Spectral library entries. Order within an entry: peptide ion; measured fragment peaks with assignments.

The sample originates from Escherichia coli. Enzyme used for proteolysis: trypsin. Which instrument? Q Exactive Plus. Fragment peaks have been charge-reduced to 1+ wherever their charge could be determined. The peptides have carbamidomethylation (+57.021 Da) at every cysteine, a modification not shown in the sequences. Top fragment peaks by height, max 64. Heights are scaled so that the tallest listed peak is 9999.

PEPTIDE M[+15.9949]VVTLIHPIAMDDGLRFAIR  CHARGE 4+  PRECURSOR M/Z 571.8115
110.071 [2185] imm H
127.086 [240]
129.102 [263]
131.081 [897]
155.117 [945]
159.076 [294]
169.133 [2428]
173.128 [266] int VT-CO
175.118 [720] y_1+
183.149 [2710] int PI-CO
201.122 [314] int VT
211.143 [1256] int PI
215.138 [238] int TL
217.136 [3108]
219.115 [2834] a_2+
245.131 [1994]
247.109 [705] b_2+
251.149 [312] int IH
282.180 [347] b_3-CH4SO+
296.196 [569]
298.176 [508]
303.176 [1161]
346.178 [462] b_3+
465.280 [288] int TLIH
546.261 [796]
564.350 [272]
609.396 [360] b_6-CH4SO+
613.339 [244] y_16+++
680.702 [946]
687.372 [476]
689.366 [501] y_12++
746.453 [335] b_7-CH4SO+
800.461 [304]
832.512 [2379] y_7+
947.538 [1474] y_8+
1089.414 [276]
1166.598 [3423]
1193.603 [233] y_10+
1226.478 [269]
1264.642 [2053] y_11+
1281.624 [259]
1378.724 [559]
1428.693 [467]
1474.776 [9999] y_13+
1482.821 [803]
1515.722 [1721]
1593.826 [767] y_14-H2O+
1611.839 [3923] y_14+
1628.802 [937]
1697.824 [527]
1715.838 [6000]
1724.919 [850] y_15+
1828.922 [1849]
1838.000 [255] y_16+
1907.963 [397] b_17-H2O+
1925.975 [6464] b_17+
1939.050 [2182] y_17+
2011.877 [233]
2038.112 [2065] y_18+
2041.073 [567]
2125.925 [766]
2137.186 [278] y_19+
2147.170 [1279]
2220.223 [2553]
Confidence: very high